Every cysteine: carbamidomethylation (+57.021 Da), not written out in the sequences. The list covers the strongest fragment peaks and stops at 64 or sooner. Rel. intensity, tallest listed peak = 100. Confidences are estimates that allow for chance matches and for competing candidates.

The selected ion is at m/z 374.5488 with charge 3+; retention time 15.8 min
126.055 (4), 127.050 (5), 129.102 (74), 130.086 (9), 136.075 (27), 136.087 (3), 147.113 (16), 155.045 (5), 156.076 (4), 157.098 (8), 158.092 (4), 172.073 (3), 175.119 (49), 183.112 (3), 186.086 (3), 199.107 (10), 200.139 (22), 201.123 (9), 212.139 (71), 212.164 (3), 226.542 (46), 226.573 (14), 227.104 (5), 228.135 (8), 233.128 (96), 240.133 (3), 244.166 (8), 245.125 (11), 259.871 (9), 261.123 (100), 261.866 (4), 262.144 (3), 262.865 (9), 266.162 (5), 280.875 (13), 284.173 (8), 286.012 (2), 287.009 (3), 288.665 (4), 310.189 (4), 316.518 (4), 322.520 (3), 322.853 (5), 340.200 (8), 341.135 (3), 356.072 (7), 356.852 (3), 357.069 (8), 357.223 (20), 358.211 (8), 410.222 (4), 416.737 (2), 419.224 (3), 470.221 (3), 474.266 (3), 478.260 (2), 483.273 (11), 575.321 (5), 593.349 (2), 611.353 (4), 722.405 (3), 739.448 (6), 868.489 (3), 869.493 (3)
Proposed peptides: {"GVPEKDVIHK": "firm"}
PTMs: none
Chemical formula: C50H84N14O15
Error: +0.5 ppm
Share of listed intensity explained: 19%
Protein: ABC transporter permease (CBS1_10000, A0ABX5QU59)
Taxon: Fervidobacterium changbaicum
Observed mass: 1120.625 Da
Order taken from the database: G1-V2, D6-I8
Ions assigned:
129.102: a2
130.086: y1-NH3
147.113: y1
157.098: b2
266.162: y2-H2O
284.173: y2
322.520: y8+++
474.266: y8-H2O++
483.273: y8++
611.353: y5
739.448: y6
868.489: y7
869.493: y7 isotope

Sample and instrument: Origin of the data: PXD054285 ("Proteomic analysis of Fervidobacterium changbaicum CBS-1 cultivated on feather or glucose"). The biological source of the sample is Fervidobacterium changbaicum. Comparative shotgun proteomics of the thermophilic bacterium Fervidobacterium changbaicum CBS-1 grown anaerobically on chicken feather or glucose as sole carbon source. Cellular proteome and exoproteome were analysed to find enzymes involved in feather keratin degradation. Experimental condition: strain: CBS-1; genome: CP026721. Digestion: trypsin. The instrument was Orbitrap Exploris 480.